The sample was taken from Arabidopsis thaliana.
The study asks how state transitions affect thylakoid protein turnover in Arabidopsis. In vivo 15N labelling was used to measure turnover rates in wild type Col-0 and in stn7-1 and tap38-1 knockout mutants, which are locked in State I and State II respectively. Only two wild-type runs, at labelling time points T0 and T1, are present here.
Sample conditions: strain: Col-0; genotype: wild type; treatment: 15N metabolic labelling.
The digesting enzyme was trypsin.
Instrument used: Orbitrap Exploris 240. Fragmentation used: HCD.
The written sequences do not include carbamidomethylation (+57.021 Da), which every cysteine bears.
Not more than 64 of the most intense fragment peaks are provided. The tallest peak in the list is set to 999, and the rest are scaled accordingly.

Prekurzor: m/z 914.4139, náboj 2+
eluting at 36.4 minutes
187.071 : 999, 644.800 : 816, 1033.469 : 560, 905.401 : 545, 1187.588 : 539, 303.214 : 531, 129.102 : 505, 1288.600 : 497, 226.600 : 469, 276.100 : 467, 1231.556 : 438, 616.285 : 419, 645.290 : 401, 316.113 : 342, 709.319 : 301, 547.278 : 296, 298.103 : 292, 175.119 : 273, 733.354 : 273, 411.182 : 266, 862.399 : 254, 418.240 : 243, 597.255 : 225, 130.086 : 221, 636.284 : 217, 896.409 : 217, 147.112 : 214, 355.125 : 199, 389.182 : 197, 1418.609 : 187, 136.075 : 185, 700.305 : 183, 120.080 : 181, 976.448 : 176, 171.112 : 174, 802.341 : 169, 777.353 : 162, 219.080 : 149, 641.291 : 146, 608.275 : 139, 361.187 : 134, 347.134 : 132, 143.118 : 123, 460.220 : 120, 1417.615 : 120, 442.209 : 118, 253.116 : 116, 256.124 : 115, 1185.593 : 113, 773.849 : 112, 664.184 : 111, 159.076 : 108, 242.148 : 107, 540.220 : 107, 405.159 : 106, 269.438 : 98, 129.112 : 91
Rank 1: (-17.03)-QLGEEGPTGNEWEDRK
Conf.: high, 99%
Other candidates: none
Modified residues: cyclisation to pyroglutamate on the N-terminus
Monoisotopic mass: 1826.8071 Da
Explained intensity: 68%
Backbone bonds with an ion: 13 of 15
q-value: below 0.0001
Neutral mass: 1826.813 Da
Order taken from the database: Q1-L2, P7-T8
Fragment matches:
187.071 : 999 <int(GE)>, 644.800 : 816 <y11++>, 1033.469 : 560 <y8>, 905.401 : 545 <precursor-H2O++>, 1187.588 : 539 <?>, 303.214 : 531 <y2>, 129.102 : 505 <y1-H2O>, 1288.600 : 497 <y11>, 226.600 : 469 <?>, 276.100 : 467 <?>, 1231.556 : 438 <y10>, 616.285 : 419 <y10++>, 645.290 : 401 <?>, 316.113 : 342 <int(GEE)>, 709.319 : 301 <y12++>, 547.278 : 296 <y4>, 298.103 : 292 <int(GEE-H2O)>, 175.119 : 273 <?>, 733.354 : 273 <y5>, 411.182 : 266 <b4>, 862.399 : 254 <y6>, 418.240 : 243 <y3>, 597.255 : 225 <b6>, 130.086 : 221 <y1-NH3>, 636.284 : 217 <y11-NH3++>, 896.409 : 217 <?>, 147.112 : 214 <y1>, 355.125 : 199 <?>, 389.182 : 197 <?>, 1418.609 : 187 <y12 isotope>, 136.075 : 185 <?>, 700.305 : 183 <y12-H2O++>, 120.080 : 181 <?>, 976.448 : 176 <y7>, 171.112 : 174 <int(LG)>, 802.341 : 169 <y14++>, 777.353 : 162 <b8-H2O>, 219.080 : 149 <?>, 641.291 : 146 <?>, 608.275 : 139 <?>, 361.187 : 134 <?>, 347.134 : 132 <?>, 143.118 : 123 <int(LG-CO)>, 460.220 : 120 <?>, 1417.615 : 120 <y12>, 442.209 : 118 <?>, 253.116 : 116 <?>, 256.124 : 115 <?>, 1185.593 : 113 <?>, 773.849 : 112 <y13++>, 664.184 : 111 <?>, 159.076 : 108 <int(TG)>, 242.148 : 107 <?>, 540.220 : 107 <b5>, 405.159 : 106 <?>, 269.438 : 98 <?>, 129.112 : 91 <R immonium>